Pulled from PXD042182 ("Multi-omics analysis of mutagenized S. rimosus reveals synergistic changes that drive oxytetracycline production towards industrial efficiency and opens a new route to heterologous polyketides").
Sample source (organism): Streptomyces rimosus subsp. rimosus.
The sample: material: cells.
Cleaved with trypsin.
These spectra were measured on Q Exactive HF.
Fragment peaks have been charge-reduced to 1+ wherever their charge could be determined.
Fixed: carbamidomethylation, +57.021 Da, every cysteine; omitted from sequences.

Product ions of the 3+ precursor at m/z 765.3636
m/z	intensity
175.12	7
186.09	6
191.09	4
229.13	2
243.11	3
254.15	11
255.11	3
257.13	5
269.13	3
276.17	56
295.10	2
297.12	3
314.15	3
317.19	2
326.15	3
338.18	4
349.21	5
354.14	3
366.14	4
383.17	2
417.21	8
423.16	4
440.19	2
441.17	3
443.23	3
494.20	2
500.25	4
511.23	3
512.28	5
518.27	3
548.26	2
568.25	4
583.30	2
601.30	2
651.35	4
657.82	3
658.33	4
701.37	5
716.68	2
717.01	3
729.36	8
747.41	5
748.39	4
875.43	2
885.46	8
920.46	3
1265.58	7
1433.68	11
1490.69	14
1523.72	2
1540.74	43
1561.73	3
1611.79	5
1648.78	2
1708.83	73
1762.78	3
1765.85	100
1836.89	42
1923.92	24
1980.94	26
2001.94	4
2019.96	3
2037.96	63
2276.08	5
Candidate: AGQGGSAGPAPETAAADRPGPSDTR, 0.99
Formula: C92H148N32O37
Monoisotopic mass: 2293.0683 Da
Intensity explained: 77%
Bonds covered: 13 of 24
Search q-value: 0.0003
Organism: Streptomyces rimosus
Order not shown by the fragments: A1-Q3, P11-E12, T13-D17, P19-D23
Identified fragments: 1765.85 = y18, 1708.83 = y17, 2037.96 = y22, 276.17 = y2, 1540.74 = y15, 1836.89 = y19, 1980.94 = y21, 1923.92 = y20, 885.46 = y8, 729.36 = y7, 175.12 = y1, 186.09 = int GQ, 257.13 = b3, 1611.79 = y16, 568.25 = b8-18, 511.23 = b7-18, 657.82 = y13^2, 441.17 = b6-17, 243.11 = int GQG, 443.23 = y8^2, 314.15 = b4, 2019.96 = y22-18, 297.12 = b4-17, 354.14 = b5-17, 229.13 = a3, 440.19 = b6-18, 1523.72 = y15-17